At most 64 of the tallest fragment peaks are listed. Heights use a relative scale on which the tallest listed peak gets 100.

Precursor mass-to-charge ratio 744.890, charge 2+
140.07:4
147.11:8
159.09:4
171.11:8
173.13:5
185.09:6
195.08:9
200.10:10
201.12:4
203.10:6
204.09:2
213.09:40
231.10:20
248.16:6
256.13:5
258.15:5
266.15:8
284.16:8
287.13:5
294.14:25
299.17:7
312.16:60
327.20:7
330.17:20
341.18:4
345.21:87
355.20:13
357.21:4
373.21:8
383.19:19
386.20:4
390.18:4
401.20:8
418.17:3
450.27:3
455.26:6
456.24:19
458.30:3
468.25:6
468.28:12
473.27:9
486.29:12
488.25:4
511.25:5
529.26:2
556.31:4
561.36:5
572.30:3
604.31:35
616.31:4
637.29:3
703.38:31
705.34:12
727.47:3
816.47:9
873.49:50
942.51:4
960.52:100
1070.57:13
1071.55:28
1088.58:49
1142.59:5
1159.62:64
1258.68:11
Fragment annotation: 147.11 (y1); 171.11 (internal VA); 173.13 (internal TV-28); 200.10 (internal AQ); 201.12 (internal TV); 203.10 (a2); 213.09 (b2-18); 231.10 (b2); 248.16 (y2); 258.15 (internal SGL); 287.13 (internal AQS); 299.17 (internal VAQ); 312.16 (b3-18); 327.20 (y3-18); 330.17 (b3); 345.21 (y3); 357.21 (internal SGLV); 373.21 (a4); 383.19 (b4-18); 386.20 (internal VAQS); 401.20 (b4); 455.26 (y4-18); 456.24 (y4-17); 473.27 (y4); 511.25 (b5-18); 529.26 (b5); 604.31 (y5); 703.38 (y6); 816.47 (y7); 873.49 (y8); 942.51 (y9-18); 960.52 (y9); 1070.57 (y10-18); 1071.55 (y10-17); 1088.58 (y10); 1142.59 (y11-17); 1159.62 (y11); 1258.68 (y12)
Leading candidate: ETVAQSGLVMQPTK (prob. 99%)
Modified residues: none; Theoretical neutral mass: 1487.7654 Da; Explained intensity: 82%; Backbone bonds with an ion: 12 of 13; From protein: Protein TANC1 (Tanc1, Q0VGY8); Organism: Mus musculus

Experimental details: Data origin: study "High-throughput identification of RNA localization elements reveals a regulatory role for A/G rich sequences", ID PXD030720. The sample under study is from Mus musculus. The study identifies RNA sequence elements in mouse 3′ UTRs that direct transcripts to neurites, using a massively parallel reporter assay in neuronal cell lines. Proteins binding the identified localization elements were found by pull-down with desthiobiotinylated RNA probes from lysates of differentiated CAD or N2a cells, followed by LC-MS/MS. Desthiobiotinylated in vitro transcribed RNA probes on streptavidin beads incubated with differentiated CAD or N2a cell lysate; eluates TCA-precipitated, microwave-assisted trypsin digestion; nanoAcquity UPLC with Q Exactive, HCD; MaxQuant label-free. Experimental condition: material: RNA pull-down eluate from differentiated neuronal cell lysate; extract: desthiobiotinylated RNA affinity purification. Protease used: trypsin. Recorded on Q Exactive HF. Fragment m/z values are singly charged equivalents where a charge could be assigned, and as recorded otherwise.